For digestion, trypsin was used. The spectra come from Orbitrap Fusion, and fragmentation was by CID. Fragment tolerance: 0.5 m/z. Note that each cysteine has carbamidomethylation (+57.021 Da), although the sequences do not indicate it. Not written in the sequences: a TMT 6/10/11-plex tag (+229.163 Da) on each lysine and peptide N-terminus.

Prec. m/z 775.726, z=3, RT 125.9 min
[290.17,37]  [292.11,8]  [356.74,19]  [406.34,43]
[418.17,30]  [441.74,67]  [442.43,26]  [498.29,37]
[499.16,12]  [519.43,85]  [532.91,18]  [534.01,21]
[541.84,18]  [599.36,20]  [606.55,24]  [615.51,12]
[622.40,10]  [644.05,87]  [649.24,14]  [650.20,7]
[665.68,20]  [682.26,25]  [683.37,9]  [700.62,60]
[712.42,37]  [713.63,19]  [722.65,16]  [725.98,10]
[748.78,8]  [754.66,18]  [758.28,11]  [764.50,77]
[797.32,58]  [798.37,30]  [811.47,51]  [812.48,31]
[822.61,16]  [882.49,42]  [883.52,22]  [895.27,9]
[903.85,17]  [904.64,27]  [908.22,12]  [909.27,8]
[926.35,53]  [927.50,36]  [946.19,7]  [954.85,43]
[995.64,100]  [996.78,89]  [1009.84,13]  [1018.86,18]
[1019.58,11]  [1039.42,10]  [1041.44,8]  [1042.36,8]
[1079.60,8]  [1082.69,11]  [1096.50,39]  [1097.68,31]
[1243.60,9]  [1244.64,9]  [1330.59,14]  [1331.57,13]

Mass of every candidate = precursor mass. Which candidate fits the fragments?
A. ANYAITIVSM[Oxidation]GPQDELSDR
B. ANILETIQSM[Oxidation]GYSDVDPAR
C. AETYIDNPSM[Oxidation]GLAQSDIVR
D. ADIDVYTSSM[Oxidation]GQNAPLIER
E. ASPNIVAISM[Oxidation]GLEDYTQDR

E

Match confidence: 99%
Fragment matches: {"290.17": "y2", "356.74": "b5++", "418.17": "y3", "519.43": "y4", "532.91": "b9-H2O++", "541.84": "b9++", "599.36": "b4", "606.55": "b10-H2O++", "615.51": "b10++", "622.40": "y10++", "644.05": "b11++", "665.68": "y11++", "682.26": "y5", "683.37": "y5 isotope", "700.62": "b12++", "712.42": "b5", "722.65": "y12++", "748.78": "y13-H2O++", "758.28": "y13++", "797.32": "y6", "798.37": "y6 isotope", "811.47": "b6", "812.48": "b6 isotope", "822.61": "b14++", "882.49": "b7", "883.52": "b7 isotope", "903.85": "b15++", "926.35": "y7", "927.50": "y7 isotope", "946.19": "b16-NH3++", "954.85": "b16++", "995.64": "b8", "1039.42": "y8", "1079.60": "y9-NH3", "1082.69": "b9", "1096.50": "y9", "1097.68": "y9 isotope", "1243.60": "y10", "1330.59": "y11", "1331.57": "y11 isotope"}